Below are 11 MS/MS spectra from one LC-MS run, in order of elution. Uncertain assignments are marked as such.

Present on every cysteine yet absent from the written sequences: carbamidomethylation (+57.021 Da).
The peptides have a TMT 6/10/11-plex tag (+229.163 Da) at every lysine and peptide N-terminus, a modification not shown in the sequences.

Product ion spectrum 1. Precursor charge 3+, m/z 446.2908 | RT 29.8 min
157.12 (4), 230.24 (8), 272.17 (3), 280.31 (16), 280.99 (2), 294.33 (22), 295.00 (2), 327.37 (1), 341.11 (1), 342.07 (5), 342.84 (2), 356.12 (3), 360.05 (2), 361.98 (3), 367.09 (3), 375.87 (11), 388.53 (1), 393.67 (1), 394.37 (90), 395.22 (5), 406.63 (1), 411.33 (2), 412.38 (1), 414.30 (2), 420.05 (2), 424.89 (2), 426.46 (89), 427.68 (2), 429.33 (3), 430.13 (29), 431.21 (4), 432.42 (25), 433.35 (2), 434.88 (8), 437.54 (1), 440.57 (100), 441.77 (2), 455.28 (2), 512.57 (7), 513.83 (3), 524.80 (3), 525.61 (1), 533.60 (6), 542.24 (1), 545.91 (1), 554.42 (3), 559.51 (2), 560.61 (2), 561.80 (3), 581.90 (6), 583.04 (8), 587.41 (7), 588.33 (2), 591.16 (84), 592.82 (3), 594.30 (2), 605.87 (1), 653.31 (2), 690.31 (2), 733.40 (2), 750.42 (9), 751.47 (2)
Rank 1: KPPQRPR
Chance of being right: 0.60
Not ruled out: none found
Fragment assignments: y1-18 157.12 | y2 272.17 | b1^2 294.33 | y6^2 375.87 | p-18^3 440.57 | b4^2 455.28 | b5^2 533.60 | b6^2 581.90 | b1 587.41 | b1 iso1 588.33 | y6 750.42 | y6 iso1 751.47

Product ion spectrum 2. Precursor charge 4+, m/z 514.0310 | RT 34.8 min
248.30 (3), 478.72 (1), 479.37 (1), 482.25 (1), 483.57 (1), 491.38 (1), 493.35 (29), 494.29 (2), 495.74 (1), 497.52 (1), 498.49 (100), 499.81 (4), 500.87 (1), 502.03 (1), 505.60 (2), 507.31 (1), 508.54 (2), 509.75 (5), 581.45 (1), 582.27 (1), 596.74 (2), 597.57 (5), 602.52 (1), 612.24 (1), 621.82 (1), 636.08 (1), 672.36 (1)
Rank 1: unidentified

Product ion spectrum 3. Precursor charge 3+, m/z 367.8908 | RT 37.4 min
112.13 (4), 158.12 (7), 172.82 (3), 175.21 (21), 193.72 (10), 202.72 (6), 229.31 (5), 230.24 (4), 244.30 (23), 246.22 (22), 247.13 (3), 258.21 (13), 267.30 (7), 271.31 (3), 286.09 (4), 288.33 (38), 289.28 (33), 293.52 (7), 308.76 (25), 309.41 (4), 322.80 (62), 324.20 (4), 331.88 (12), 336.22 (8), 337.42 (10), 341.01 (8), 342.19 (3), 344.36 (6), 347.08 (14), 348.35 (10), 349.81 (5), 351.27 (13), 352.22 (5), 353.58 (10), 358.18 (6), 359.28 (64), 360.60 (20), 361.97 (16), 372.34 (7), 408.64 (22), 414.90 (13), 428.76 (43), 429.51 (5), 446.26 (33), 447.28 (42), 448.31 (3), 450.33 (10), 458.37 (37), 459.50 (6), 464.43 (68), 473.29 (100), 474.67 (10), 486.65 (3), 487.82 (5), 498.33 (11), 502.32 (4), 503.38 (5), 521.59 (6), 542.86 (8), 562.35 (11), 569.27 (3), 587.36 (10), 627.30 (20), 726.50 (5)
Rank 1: REEVLAR
Chance of being right: 0.95
Not ruled out: none found
Mass error: +0.1 ppm; Share of listed intensity explained: 41%; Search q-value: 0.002; Residues the ladder does not order: none
Fragment assignments: y1-17 158.12 | y1 175.21 | b1^2 193.72 | y2 246.22 | b2^2 258.21 | b3^2 322.80 | y3 359.28 | p-18^3 361.97 | b4^2 372.34 | b5^2 428.76 | y4 458.37 | y4 iso1 459.50 | b6^2 464.43 | b2-17 498.33 | y5 587.36 | b3-17 627.30

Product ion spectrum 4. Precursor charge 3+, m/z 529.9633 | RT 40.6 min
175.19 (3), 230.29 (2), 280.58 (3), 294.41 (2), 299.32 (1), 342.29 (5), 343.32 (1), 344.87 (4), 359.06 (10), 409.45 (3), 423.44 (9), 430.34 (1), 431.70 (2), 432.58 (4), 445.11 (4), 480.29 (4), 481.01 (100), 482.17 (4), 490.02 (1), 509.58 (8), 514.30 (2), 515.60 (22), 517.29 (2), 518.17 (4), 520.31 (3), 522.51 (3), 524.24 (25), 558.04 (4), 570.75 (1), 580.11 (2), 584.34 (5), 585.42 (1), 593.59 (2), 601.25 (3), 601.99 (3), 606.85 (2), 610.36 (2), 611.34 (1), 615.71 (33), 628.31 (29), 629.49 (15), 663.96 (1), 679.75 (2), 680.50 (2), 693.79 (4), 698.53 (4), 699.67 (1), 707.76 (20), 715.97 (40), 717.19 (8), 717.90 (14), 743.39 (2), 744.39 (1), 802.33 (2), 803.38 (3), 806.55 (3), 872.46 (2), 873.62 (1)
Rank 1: KEEDTPAPSR
Chance of being right: 0.95
Not ruled out: none found
Mass error: +0.7 ppm; Share of listed intensity explained: 56%; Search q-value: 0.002; Residues the ladder does not order: K1-E3, T5-P6, P8-S9
Fragment assignments: y1 175.19 | y3 or b2^2 359.06 | b3^2 423.44 | b4^2 481.01 | p-18^3 524.24 | b6^2 580.11 | b7^2 615.71 | y6 628.31 | y6 iso1 629.49 | b9^2 707.76 | y7 743.39 | y7 iso1 744.39

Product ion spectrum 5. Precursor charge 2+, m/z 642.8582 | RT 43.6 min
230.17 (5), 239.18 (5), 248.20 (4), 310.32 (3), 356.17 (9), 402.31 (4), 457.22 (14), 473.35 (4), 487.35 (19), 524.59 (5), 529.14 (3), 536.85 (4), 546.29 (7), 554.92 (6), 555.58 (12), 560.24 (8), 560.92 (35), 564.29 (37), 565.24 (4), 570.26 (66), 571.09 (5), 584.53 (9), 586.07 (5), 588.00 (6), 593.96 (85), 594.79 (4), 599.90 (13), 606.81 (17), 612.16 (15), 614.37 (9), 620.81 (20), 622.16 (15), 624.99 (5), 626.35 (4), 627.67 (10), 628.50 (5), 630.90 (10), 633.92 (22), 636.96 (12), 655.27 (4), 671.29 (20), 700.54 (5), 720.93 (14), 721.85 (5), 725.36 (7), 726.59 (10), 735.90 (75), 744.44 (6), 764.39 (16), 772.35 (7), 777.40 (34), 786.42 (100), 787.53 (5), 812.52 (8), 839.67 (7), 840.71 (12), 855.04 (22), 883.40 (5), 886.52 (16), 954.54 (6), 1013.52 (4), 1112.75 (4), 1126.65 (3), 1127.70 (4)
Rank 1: TAASPSPATPR
Chance of being right: 0.90
Not ruled out: none found
Mass error: -1.4 ppm; Share of listed intensity explained: 10%; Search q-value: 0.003; Residues the ladder does not order: P5-S6, P7-T9, P10-R11
Fragment assignments: y3-17 356.17 | b2 402.31 | b3 473.35 | b4 560.24 | p-18^2 633.92 | y7 725.36 | b6-18 726.59 | b6 744.44 | y8 812.52 | y9 883.40 | y10 954.54 | b9 1013.52

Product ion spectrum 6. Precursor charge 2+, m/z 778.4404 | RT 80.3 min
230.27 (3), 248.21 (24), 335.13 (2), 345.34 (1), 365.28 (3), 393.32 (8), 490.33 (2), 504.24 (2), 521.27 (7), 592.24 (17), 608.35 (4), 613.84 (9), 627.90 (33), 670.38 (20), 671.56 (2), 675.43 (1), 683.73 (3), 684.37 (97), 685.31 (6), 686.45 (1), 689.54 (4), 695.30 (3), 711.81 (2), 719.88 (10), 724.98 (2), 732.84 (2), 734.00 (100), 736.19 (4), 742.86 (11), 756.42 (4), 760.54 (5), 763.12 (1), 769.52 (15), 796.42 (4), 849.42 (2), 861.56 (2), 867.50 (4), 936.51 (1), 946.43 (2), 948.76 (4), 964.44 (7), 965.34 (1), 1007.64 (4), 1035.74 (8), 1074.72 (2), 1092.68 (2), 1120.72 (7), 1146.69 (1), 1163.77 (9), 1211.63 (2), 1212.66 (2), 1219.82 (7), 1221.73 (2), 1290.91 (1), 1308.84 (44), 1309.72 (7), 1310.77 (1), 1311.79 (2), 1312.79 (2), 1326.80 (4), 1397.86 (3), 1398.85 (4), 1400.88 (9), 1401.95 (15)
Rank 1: unidentified

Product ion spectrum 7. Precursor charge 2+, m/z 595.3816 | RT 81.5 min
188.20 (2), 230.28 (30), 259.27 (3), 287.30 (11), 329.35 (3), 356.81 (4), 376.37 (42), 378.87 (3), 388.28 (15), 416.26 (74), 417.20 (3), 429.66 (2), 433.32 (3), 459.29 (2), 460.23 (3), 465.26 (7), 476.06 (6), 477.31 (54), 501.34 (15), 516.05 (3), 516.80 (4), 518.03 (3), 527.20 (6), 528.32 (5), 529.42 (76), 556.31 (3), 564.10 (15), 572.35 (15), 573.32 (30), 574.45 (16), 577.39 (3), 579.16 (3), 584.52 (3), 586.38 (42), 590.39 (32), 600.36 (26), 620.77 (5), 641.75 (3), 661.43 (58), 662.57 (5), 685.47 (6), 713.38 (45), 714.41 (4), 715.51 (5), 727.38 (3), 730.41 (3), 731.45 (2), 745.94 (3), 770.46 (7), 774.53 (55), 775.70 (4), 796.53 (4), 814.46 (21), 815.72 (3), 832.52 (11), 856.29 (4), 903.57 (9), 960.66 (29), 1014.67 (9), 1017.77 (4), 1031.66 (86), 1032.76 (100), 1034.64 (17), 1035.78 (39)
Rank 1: GELALTK
Chance of being right: 0.95
Not ruled out: none found
Mass error: +0.2 ppm; Share of listed intensity explained: 59%; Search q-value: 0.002; Residues the ladder does not order: none
Fragment assignments: a1 259.27 | b1 287.30 | y1 376.37 | a2 388.28 | b2 416.26 | b2 iso1 417.20 | y2-18 459.29 | y2-17 460.23 | y2 477.31 | a3 501.34 | b3 529.42 | a4 or y3-18 572.35 | y3-17 573.32 | p-18^2 586.38 | y3 590.39 | b4 600.36 | y4 661.43 | y4 iso1 662.57 | a5 685.47 | b5 713.38 | b5 iso1 714.41 | y5 774.53 | y5 iso1 775.70 | b6-18 796.53 | b6 814.46 | y6 903.57

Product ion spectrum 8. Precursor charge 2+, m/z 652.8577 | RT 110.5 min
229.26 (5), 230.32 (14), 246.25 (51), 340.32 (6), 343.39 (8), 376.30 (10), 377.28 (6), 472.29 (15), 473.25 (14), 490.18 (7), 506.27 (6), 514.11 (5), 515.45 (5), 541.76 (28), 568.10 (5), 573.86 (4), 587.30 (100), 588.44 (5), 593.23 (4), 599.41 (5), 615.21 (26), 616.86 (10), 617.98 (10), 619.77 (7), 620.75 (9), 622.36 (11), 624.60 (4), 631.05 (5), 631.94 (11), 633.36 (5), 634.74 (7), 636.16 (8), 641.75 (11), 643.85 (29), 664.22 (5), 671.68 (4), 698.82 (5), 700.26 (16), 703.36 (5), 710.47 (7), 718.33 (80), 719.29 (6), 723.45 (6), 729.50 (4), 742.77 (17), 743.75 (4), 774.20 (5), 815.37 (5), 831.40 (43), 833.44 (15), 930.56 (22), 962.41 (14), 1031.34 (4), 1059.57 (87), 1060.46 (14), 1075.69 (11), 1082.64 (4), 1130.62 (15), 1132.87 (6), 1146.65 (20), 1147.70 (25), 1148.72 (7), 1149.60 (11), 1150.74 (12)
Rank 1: LEDLMVEAR
Chance of being right: 0.99
Not ruled out: none found
Mass error: -0.0 ppm; Share of listed intensity explained: 55%; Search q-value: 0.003; Residues the ladder does not order: L4-M5
Fragment assignments: y2 246.25 | b1 343.39 | b2 472.29 | b3 587.30 | b3 iso1 588.44 | p-18^2 643.85 | y6 718.33 | y6 iso1 719.29 | y7-18 815.37 | b5 831.40 | y7 833.44 | b6 930.56 | y8 962.41 | b7 1059.57 | b7 iso1 1060.46 | b8 1130.62

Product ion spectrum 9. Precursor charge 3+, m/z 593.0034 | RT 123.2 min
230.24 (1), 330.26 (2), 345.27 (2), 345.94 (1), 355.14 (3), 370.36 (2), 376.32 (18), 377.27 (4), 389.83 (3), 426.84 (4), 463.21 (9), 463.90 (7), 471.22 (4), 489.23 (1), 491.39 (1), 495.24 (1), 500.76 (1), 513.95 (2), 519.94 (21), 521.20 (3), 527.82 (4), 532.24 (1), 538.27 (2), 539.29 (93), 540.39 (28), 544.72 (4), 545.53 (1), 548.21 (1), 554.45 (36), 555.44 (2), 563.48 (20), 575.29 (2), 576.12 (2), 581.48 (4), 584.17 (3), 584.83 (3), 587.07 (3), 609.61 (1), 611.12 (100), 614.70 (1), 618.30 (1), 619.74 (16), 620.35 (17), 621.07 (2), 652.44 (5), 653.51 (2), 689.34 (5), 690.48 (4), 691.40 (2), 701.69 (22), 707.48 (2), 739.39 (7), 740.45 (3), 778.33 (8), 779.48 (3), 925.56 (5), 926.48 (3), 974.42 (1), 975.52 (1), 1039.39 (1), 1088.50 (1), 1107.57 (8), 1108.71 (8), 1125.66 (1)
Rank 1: YAENAFLSIYK
Chance of being right: 0.99
Not ruled out: none found
Mass error: +1.1 ppm; Share of listed intensity explained: 82%; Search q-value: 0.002; Residues the ladder does not order: Y1-N4
Fragment assignments: y4^2 370.36 | y1 376.32 | y1 iso1 377.27 | b5^2 389.83 | y5^2 426.84 | b6^2 463.21 | b7^2 519.94 | y2-18 521.20 | y2 539.29 | y2 iso1 540.39 | b8-18^2 554.45 | b8^2 563.48 | p-18^3 587.07 | b9-18^2 611.12 | b9^2 619.74 | y3 652.44 | y3 iso1 653.51 | b4-18 689.34 | b10^2 701.69 | b4 707.48 | y4 739.39 | y4 iso1 740.45 | b5 778.33 | b5 iso1 779.48 | b6 925.56 | b6 iso1 926.48 | b8-18 1107.57

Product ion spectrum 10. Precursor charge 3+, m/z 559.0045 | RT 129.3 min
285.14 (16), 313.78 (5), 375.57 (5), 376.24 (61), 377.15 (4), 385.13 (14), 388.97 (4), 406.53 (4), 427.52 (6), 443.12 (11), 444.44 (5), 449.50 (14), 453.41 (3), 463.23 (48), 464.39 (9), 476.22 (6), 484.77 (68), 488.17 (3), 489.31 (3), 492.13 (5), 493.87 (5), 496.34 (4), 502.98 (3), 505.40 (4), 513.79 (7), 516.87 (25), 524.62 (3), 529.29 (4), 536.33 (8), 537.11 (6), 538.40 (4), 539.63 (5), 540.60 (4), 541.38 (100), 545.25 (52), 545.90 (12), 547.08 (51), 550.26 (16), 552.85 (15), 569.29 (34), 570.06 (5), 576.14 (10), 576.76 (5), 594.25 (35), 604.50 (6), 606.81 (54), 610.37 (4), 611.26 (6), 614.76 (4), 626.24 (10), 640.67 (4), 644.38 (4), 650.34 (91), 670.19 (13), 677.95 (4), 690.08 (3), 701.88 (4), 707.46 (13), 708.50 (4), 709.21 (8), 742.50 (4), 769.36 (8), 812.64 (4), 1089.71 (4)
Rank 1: not identified

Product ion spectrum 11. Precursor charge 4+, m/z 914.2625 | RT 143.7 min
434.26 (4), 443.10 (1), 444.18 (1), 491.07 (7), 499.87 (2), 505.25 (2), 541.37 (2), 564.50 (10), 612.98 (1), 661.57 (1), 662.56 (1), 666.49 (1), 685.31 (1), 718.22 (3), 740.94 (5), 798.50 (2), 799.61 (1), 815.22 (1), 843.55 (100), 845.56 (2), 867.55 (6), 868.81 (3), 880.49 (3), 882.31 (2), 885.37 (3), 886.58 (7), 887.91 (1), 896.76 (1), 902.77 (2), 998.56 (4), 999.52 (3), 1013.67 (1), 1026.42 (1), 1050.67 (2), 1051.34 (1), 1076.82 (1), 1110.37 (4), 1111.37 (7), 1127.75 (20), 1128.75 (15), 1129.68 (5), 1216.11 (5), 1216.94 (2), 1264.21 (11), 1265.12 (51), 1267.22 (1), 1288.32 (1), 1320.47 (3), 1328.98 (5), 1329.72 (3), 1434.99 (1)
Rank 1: no confident match

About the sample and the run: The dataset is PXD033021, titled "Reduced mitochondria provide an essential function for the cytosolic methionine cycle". Organism of origin: Paratrimastix pyriformis. Recorded for this sample: material: cells; tmt channels: differential centrifugation subcellular fractions (LOPIT). The digest was prepared with trypsin. Fragment spectra were generated by CID and measured on Orbitrap Fusion. MS2 resolution: low (0.5 m/z tolerance).